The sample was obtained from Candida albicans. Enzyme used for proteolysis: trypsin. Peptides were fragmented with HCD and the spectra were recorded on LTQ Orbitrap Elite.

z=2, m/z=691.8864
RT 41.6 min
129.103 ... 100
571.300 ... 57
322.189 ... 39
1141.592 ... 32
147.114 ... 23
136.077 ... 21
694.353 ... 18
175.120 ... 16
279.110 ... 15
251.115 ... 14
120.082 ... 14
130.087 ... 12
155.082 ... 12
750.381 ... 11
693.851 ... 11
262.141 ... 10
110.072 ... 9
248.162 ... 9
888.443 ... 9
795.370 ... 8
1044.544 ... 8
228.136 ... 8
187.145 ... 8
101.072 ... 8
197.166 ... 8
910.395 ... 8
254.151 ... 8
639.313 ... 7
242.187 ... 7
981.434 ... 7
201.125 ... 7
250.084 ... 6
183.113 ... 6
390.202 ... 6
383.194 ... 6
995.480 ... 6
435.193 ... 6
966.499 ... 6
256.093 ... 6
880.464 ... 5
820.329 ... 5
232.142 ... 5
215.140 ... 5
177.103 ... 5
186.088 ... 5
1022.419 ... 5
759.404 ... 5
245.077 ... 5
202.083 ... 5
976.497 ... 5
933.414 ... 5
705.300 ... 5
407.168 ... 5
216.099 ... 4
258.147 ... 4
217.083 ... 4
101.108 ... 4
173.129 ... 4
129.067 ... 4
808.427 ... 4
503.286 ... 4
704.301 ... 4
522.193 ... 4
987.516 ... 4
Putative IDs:
- KIPGVEQQIQDK [99%]
PTMs: none | Molecular formula: C60H103N17O20 | Precursor mass error: +1.2 ppm | Intensity explained: 45% | Protein: NADH-ubiquinone oxidoreductase (CAALFM_CR02620CA, Q5A222)
What each peak is: 101.072 -> Q immonium, 101.108 -> a1, 129.103 -> y1-H2O, 130.087 -> y1-NH3, 147.114 -> y1, 242.187 -> b2, 254.151 -> internal-PGV, 262.141 -> y2, 383.194 -> internal-PGVE, 390.202 -> y3, 503.286 -> y4, 571.300 -> y10^2, 639.313 -> internal-PGVEQQ, 759.404 -> y6, 888.443 -> y7, 987.516 -> y8, 1044.544 -> y9, 1141.592 -> y10